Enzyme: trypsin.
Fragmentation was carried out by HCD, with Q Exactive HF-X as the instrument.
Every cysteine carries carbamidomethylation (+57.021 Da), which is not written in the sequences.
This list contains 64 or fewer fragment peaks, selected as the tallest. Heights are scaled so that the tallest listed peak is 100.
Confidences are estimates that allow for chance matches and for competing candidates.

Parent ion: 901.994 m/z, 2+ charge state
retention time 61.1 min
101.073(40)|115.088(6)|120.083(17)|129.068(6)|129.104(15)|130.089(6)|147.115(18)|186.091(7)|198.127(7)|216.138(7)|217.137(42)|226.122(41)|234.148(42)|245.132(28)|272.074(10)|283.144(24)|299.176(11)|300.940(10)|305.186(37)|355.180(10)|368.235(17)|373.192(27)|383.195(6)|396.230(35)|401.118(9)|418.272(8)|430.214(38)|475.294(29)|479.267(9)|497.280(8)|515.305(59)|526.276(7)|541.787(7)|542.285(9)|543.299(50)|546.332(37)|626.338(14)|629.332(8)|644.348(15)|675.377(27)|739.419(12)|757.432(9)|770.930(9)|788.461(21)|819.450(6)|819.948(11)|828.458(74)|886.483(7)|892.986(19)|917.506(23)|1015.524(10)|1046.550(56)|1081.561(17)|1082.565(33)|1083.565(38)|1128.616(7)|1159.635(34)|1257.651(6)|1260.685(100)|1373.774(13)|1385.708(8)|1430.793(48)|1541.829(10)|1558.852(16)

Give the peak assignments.
147.115 -> y1, 234.148 -> y2, 305.186 -> y3, 418.272 -> y4, 475.294 -> y5, 546.332 -> y6, 675.377 -> y7, 788.461 -> y8, 917.506 -> y9, 1046.550 -> y10, 1159.635 -> y11, 1260.685 -> y12, 1373.774 -> y13, 1430.793 -> y14, 1558.852 -> y15, 828.458 -> y16^2+, 245.132 -> b2, 373.192 -> b3, 430.214 -> b4, 543.299 -> b5, 644.348 -> b6, 757.432 -> b7, 886.483 -> b8, 1015.524 -> b9, 1128.616 -> b10, 1257.651 -> b11, 1385.708 -> b13, 129.104 -> y1-H2O, 130.089 -> y1-NH3, 216.138 -> y2-H2O, 1541.829 -> y15-NH3, 770.930 -> y15-H2O^2+, 819.450 -> y16-H2O^2+, 819.948 -> y16-NH3^2+, 355.180 -> b3-H2O, 526.276 -> b5-NH3, 626.338 -> b6-H2O, 739.419 -> b7-H2O, 217.137 -> a2, 515.305 -> a5, 892.986 -> precursor-H2O^2+, 129.068 -> internal-AG, 186.091 -> internal-QG, 198.127 -> internal-PQ-CO, 226.122 -> internal-PQ, 283.144 -> internal-PQG, 299.176 -> internal-QGI, 396.230 -> internal-PQGI, 497.280 -> internal-PQGIT, 101.073 -> immonium Q, 120.083 -> immonium F

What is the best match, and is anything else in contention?
  FPQGITIEEIEAGLASK [0.99]

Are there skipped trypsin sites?
No missed cleavages.

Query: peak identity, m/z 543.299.
The peak at m/z 543.299 is b5: the first 5 residues (FPQGI), charge 1+.